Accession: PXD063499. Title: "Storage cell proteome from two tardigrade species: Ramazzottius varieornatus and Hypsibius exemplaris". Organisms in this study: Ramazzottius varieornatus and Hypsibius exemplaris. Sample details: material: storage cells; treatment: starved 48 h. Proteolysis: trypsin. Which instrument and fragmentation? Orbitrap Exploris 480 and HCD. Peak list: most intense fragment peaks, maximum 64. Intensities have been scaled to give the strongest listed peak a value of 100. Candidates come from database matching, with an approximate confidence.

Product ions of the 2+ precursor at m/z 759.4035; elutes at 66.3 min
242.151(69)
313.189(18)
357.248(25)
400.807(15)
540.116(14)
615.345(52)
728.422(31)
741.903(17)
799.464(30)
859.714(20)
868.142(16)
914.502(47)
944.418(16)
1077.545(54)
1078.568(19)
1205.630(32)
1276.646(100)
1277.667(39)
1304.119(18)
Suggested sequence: IQAQYDAIGGGSPIK
Est. probability: 0.99
Modified residues: none
Molecular formula: C67H108N18O22
Intensity explained: 73%
Bond coverage: 8 of 14
Source protein: Ferrochelatase (BV898_06459, A0A1W0WWA8)
Precursor neutral mass: 1516.792 Da
Stretches of unproven order: I1-Q2, G9-S12, P13-K15
Ion assignments:
ion	m/z
b2	242.151
b3	313.189
y3	357.248
y7	615.345
y8	728.422
y9	799.464
y10	914.502
y11	1077.545
y12	1205.630
y13	1276.646